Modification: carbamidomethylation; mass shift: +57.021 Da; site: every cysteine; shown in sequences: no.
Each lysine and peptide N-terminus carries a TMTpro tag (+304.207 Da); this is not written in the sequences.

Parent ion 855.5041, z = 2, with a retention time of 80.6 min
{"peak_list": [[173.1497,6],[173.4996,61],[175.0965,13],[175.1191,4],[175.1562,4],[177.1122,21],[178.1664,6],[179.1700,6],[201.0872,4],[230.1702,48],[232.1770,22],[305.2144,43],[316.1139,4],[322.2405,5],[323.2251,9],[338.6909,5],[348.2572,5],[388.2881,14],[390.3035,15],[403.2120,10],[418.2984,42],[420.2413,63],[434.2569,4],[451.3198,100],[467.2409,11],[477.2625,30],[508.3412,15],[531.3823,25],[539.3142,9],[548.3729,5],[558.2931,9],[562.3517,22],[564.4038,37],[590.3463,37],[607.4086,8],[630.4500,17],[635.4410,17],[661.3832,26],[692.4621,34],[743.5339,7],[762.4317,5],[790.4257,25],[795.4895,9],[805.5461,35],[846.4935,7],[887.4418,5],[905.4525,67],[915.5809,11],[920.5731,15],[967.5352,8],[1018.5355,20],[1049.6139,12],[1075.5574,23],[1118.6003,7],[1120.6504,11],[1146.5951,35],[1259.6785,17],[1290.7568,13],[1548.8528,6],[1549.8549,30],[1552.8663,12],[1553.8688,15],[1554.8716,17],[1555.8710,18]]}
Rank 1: DGLAEDLGALK, probability 90%
Formula: C63[13C]14H130N14[15N]4O24 | Calculated mass: 1708.9856 Da | Cleavages seen: 10 of 10 | Order taken from the database: none
Peak annotations: 201.0872 int(AE); 305.2144 tag ion; 316.1139 int(AED); 420.2413 b1; 451.3198 y1; 477.2625 b2; 562.3517 a3; 564.4038 y2; 590.3463 b3; 635.4410 y3; 661.3832 b4; 692.4621 y4; 762.4317 a5; 790.4257 b5; 805.5461 y5; 846.4935 p-H2O++; 887.4418 b6-H2O; 905.4525 b6; 920.5731 y6; 1018.5355 b7; 1049.6139 y7; 1075.5574 b8; 1118.6003 a9; 1120.6504 y8; 1146.5951 b9; 1259.6785 b10; 1290.7568 y10
Likely also present: LIVIGDSTVGK, charge 2, m/z 855.54; its peaks: 508.3412 y2; 531.3823 b2; 607.4086 y3; 630.4500 b3; 743.5339 b4; 795.4895 y5; 915.5809 b6; 967.5352 y7

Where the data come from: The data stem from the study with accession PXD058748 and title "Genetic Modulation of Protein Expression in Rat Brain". The sample material stems from Rattus norvegicus. Recorded for this sample: material: whole brain. Proteolytic enzyme: trypsin. These are HCD spectra acquired on Orbitrap Fusion.